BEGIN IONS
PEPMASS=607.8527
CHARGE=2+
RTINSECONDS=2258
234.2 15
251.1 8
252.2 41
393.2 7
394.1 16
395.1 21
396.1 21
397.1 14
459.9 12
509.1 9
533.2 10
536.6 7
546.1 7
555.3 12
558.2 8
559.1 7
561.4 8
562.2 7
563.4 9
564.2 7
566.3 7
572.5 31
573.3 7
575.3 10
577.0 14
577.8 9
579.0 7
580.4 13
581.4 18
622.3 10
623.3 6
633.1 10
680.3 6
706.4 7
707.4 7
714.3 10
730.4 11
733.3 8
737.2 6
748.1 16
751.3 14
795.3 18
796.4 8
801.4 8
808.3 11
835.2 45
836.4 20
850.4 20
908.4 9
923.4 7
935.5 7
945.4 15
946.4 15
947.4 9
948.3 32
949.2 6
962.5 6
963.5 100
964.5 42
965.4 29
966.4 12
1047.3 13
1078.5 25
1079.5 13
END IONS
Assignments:
mz,ion
252.2,y2 +PK[Label:13C(6)15N(2)]
707.4,y6
836.4,y7 +E
965.4,y8 +E
1078.5,y9 +L
622.3,b5
751.3,b6 +E
850.4,b7 +V
963.5,b8 +I
234.2,y2-H2O
733.3,b6-H2O
945.4,b8-H2O
946.4,b8-NH3
935.5,a8
964.5,b8 13C
966.4,y8 13C
1079.5,y9 13C
Possible identities:
* K[Label:13C(6)15N(2)]LEENEVIPK[Label:13C(6)15N(2)] 99%
Modified residues: a heavy SILAC label on K1 and a heavy SILAC label on K10
Elemental formula: C41[13C]12H91N9[15N]4O18
Error: +1.6 ppm
Backbone bonds with an ion: 8 of 9
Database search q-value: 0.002
Order not fixed by the main ion series: P9-K10

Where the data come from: The sample derives from Homo sapiens. The protein sample was treated with trypsin for digestion. Recorded with CID fragmentation (instrument: LTQ Orbitrap Velos). Expect fragment mass errors of up to 0.5 m/z.